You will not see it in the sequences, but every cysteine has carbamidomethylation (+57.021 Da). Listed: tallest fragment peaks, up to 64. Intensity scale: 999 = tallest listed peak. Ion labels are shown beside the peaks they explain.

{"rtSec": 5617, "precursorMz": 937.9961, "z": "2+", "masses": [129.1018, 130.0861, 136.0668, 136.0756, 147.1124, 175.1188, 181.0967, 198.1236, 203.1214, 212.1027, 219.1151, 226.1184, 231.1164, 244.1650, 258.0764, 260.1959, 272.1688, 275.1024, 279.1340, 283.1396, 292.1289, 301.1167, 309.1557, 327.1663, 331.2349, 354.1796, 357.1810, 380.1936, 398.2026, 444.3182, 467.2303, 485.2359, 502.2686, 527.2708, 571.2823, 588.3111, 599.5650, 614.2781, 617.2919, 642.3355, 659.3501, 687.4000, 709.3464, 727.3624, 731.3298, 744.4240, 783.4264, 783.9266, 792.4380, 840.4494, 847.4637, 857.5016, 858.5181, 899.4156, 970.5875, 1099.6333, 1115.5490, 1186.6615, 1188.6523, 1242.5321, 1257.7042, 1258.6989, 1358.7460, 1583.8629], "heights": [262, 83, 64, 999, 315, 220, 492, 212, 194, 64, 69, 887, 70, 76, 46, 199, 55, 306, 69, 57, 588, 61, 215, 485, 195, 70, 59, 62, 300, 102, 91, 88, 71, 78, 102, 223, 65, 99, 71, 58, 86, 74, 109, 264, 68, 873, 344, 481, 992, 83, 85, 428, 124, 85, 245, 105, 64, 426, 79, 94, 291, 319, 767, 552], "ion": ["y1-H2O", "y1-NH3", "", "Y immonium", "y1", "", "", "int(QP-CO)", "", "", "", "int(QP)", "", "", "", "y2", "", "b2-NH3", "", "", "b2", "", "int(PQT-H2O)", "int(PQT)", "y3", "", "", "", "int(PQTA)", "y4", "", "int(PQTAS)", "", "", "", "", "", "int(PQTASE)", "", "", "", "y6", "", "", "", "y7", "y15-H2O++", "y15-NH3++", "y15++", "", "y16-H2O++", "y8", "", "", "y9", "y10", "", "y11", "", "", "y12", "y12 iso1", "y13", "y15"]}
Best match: YQPQTASELIGNELAIK
Assignment confidence: high, 99%
Monoisotopic mass: 1873.9785 Da | Mass error: -0.5 ppm | Explained intensity: 76% | Backbone bonds with an ion: 13 of 16 | Stretches of unproven order: Y1-Q2, P3-Q4, N12-E13

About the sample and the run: The sample comes from Homo sapiens. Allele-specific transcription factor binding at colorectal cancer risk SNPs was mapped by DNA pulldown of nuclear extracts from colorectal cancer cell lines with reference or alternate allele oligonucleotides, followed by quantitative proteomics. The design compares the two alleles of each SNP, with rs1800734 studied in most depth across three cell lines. Experimental condition: strain: SNU175. The protein sample was treated with trypsin for digestion. Fragmentation technique: HCD.